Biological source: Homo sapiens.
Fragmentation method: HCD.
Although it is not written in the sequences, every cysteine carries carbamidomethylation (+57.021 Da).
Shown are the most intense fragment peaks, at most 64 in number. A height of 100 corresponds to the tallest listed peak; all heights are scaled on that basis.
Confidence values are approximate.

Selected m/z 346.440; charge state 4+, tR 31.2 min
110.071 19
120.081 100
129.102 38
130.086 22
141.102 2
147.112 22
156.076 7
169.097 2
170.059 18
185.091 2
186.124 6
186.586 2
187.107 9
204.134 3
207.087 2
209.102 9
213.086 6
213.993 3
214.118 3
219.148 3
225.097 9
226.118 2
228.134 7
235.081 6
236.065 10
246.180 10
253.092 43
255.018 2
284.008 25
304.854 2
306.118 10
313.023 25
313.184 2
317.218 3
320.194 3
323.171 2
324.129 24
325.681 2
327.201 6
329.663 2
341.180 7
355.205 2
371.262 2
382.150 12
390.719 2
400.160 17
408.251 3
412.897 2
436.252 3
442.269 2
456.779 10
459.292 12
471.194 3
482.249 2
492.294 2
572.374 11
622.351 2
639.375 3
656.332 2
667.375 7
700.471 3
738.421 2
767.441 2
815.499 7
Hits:
* FDHAPDKLNVVK - high
Elemental formula: C63H99N17O18
Species: Homo sapiens
Measured neutral mass: 1381.731 Da
Stretches of unproven order: F1-H3, N9-V10
Annotated peaks: immonium H 110.07; immonium F 120.08; y1-H2O 129.10; y1-NH3 130.09; internal AP-CO 141.10; y1 147.11; internal AP 169.10; internal PD-CO 185.09; internal NV-CO 186.12; internal HA 209.10; internal PD 213.09; internal NV 214.12; internal DH-CO 225.10; internal LN 228.13; y2 246.18; internal DH 253.09; y8+++ 304.85; internal NVV 313.18; internal DHA 324.13; internal LNV 327.20; internal PDK 341.18; b3-H2O 382.15; b3 400.16; y7++ 408.25; y4-NH3 442.27; y8++ 456.78; y4 459.29; b4 471.19; y9++ 492.29; y5 572.37; internal PDKLNV 667.38; y6 700.47; y7 815.50